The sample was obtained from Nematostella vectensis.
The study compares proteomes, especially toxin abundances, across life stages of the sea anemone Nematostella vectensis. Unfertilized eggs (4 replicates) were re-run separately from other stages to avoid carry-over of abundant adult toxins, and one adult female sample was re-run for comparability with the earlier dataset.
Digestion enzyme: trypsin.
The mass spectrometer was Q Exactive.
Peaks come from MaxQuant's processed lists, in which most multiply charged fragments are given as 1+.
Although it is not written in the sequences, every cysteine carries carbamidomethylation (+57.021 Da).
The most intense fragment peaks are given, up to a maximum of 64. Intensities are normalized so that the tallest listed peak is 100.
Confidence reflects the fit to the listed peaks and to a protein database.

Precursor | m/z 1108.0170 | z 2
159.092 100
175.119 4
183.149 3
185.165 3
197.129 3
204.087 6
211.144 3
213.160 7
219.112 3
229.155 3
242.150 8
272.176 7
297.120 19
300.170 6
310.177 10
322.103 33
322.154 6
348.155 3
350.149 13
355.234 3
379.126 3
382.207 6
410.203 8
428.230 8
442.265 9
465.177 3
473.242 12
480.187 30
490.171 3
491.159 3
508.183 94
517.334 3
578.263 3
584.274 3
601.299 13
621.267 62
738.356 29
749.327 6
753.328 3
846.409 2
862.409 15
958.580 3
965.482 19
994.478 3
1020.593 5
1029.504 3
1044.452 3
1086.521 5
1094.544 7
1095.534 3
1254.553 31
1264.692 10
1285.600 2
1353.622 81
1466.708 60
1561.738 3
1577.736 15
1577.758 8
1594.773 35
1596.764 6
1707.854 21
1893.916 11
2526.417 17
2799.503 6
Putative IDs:
  [Carbamyl]-DYWLQIVCENLHQYYK 0.90
Molecular formula: C102H143N25O29S; Calculated mass: 2214.0204 Da; Mass error: -0.4 ppm; Share of listed intensity explained: 81%; Cleavages seen: 11 of 15; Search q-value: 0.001; Source protein: phosphoenolpyruvate carboxykinase (GTP) (NEMVEDRAFT_v1g103590, A7S418); Organism: Nematostella vectensis; Observed mass: 2214.019 Da
Peaks accounted for: Imm-W at 159.092; IV-CO internal at 185.165; IV internal at 213.160; LQ internal at 242.150; WL-CO internal at 272.176; WL internal at 300.170; y2 at 310.177; b2 at 322.103; YW-CO internal at 322.154; YW internal at 350.149; LQI internal at 355.234; WLQ internal at 428.230; y3 at 473.242; a3 at 480.187; b3-H2O at 490.171; b3 at 508.183; y4-NH3 at 584.274; y4 at 601.299; b4 at 621.267; y5 at 738.356; b5 at 749.327; b6 at 862.409; y7 at 965.482; y9 at 1254.553; y10 at 1353.622; y11 at 1466.708; y12-NH3 at 1577.736; y12 at 1594.773; y13 at 1707.854; y14 at 1893.916